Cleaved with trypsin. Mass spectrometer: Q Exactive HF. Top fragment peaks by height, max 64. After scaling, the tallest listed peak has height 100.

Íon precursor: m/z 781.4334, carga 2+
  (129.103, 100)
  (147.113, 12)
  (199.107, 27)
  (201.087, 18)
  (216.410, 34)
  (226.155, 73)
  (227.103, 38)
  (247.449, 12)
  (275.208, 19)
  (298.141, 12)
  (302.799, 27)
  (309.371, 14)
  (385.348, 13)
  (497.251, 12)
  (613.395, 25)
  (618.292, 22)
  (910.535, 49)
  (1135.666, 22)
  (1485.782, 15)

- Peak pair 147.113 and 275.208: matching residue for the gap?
  The observed gap, 128.095, agrees with the residue mass of lysine (K), 128.095.

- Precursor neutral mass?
  First m/z − 1.00728, then × 2: 1560.852 Da.

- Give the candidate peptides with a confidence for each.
  AEPEPKPAEPVAAKK
Confidence in the match: very high

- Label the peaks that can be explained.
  [(129.103, "y1-H2O"), (910.535, "y9"), (613.395, "y6"), (1135.666, "y11"), (275.208, "y2"), (201.087, "b2"), (298.141, "b3"), (147.113, "y1")]

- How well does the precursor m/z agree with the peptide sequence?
  Computed m/z 781.4329, giving +0.7 ppm error.

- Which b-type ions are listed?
  b2 and b3.

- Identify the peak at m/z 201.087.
  m/z 201.087, ion b2, the first 2 residues (AE), charge 1+.